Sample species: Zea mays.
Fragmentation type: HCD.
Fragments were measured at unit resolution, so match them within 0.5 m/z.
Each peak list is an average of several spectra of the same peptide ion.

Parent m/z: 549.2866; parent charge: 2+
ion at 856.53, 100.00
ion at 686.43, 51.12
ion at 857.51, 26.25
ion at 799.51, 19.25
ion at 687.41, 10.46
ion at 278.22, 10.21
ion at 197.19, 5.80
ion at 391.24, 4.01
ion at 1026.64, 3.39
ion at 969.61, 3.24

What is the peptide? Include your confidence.
AGIGLSSSFMK, 99%

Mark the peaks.
278.22 = y2, 391.24 = y7-H2O++, 686.43 = y6, 687.41 = y6 isotope, 799.51 = y7, 856.53 = y8, 857.51 = y8 isotope, 969.61 = y9, 1026.64 = y10

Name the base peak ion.
The m/z 856.53 peak is y8, meaning the last 8 residues (GLSSSFMK), charge 1+.

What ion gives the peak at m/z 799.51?
That peak, m/z 799.51, is y7: the last 7 residues (LSSSFMK), charge 1+.

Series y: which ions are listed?
y2, y6, y7, y8, y9 and y10.